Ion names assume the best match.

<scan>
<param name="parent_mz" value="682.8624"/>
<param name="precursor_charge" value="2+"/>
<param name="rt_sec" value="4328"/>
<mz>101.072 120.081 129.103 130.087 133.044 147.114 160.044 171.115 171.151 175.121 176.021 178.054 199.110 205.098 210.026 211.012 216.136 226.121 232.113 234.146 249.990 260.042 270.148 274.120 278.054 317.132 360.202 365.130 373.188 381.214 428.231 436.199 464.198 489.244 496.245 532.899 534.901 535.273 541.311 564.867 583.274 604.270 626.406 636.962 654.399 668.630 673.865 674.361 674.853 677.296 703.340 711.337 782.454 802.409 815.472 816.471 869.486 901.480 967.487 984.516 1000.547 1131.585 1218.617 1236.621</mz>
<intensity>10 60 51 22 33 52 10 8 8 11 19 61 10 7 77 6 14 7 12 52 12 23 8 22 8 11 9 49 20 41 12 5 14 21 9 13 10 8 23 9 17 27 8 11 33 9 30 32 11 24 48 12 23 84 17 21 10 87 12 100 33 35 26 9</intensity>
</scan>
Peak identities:
| m/z | ion |
|---|---|
| 147.114 | y1 |
| 234.146 | y2 |
| 381.214 | y3 |
| 496.245 | y4 |
| 583.274 | y5 |
| 711.337 | y6 |
| 428.231 | b4 |
| 541.311 | b5 |
| 654.399 | b6 |
| 782.454 | b7 |
| 869.486 | b8 |
| 984.516 | b9 |
| 1131.585 | b10 |
| 1218.617 | b11 |
| 129.103 | y1-H2O |
| 130.087 | y1-NH3 |
| 216.136 | y2-H2O |
| 967.487 | b9-NH3 |
| 673.865 | p-H2O++ |
| 674.361 | p-NH3++ |
| 101.072 | imm. Q |
| 120.081 | imm. F |
Top hit: RAAELIQSDFSK - almost certain
Calculated monoisotopic mass: 1363.7096 Da
Precursor error: +0.5 ppm
Cleavages seen: 8 of 11
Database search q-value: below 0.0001

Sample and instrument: Peptides were produced with trypsin as the protease. The instrument in this experiment was Q Exactive.